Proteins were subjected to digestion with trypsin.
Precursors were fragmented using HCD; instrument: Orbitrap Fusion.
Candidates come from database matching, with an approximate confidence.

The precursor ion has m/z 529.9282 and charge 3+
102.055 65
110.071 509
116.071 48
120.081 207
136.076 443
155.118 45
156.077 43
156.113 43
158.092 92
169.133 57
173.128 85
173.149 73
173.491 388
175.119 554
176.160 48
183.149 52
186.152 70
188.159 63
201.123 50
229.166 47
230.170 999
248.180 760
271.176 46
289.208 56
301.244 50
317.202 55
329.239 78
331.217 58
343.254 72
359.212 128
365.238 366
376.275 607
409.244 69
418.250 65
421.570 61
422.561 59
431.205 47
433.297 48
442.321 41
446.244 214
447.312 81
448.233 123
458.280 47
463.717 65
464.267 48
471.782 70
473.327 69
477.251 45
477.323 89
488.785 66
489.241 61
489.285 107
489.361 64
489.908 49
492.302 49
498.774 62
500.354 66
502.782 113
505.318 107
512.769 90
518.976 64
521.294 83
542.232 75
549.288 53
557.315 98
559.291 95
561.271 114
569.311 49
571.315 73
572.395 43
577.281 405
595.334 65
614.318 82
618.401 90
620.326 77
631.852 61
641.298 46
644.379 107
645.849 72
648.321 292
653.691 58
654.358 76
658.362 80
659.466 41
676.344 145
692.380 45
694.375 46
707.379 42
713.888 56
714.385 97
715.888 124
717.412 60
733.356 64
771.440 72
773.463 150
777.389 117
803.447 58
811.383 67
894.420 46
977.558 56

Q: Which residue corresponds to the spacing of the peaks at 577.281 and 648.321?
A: Peak-to-peak difference 71.040; matches alanine (A), residue mass 71.037.

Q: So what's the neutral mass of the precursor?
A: By the relation M = (m/z − 1.00728) × 3, M is 1586.763 Da.

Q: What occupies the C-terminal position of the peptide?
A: Arginine, symbol R.

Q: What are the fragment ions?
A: 102.055 is E immonium; 136.076 is Y immonium; 158.092 is y1-17; 175.119 is y1; 230.170 is intact tag; 271.176 is y2-17; 331.217 is a1; 359.212 is b1; 418.250 is a2; 431.205 is y3-17; 446.244 is b2; 448.233 is y3; 549.288 is a3; 577.281 is b3; 620.326 is a4; 648.321 is b4; 676.344 is y5; 777.389 is y6; 811.383 is b5; 894.420 is b6-18

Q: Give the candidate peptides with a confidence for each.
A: [TMT6plex]-ESMAYTVEC[Carbamidomethyl]LR, secure

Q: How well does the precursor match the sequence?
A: The theoretical value, m/z 529.9285, yields a relative error of -0.5 ppm.